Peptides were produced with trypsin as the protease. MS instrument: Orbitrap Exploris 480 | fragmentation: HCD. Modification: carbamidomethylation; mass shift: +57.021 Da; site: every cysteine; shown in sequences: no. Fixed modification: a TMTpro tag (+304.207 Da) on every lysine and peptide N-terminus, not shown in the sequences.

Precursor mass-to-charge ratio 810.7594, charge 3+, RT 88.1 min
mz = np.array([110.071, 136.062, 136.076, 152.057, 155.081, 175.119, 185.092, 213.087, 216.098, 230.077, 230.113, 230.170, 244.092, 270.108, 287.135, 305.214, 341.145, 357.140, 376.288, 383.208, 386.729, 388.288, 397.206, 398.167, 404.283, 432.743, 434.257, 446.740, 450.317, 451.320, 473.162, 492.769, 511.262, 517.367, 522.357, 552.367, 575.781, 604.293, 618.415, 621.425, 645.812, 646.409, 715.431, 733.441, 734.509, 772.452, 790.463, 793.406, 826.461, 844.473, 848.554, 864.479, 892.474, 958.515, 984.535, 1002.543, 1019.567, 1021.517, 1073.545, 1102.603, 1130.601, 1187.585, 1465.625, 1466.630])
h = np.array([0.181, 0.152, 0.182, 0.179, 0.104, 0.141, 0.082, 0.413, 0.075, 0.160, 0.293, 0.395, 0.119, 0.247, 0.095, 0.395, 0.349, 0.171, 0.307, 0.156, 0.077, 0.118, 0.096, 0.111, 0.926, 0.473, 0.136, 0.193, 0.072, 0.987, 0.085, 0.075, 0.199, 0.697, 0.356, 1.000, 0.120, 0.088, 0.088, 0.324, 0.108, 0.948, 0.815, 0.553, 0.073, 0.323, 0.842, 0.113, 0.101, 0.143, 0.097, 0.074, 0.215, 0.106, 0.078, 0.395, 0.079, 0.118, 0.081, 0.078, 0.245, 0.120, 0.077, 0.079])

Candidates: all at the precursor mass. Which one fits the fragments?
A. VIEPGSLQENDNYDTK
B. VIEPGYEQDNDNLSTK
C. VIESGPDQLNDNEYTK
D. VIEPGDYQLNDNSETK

The answer is C, VIESGPDQLNDNEYTK.

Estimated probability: 99%
Peak annotations: y_2 = 552.367; y_1 = 451.320; b_3 = 646.409; b_1 = 404.283; b_5 = 790.463; y_3 = 715.431; b_2 = 517.367; b_4 = 733.441; int(PD) = 213.087; b_7 = 1002.543; cleaved tag = 305.214; int(PDQ) = 341.145; b_5-H2O = 772.452; a_1 = 376.288; int(GPD) = 270.108; b_8 = 1130.601; Imm-Y = 136.076; int(SGPD) = 357.140; int(ND) = 230.077; y_4 = 844.473; y_7 = 1187.585; int(DQ) = 244.092; int(GPDQ) = 398.167; y_5 = 958.515; int(GP) = 155.081; y_4-H2O = 826.461; a_3 = 618.415; int(NDNE) = 473.162; int(PD-CO) = 185.092; y_6 = 1073.545; b_7-H2O = 984.535; a_8 = 1102.603; int(DQ-CO) = 216.098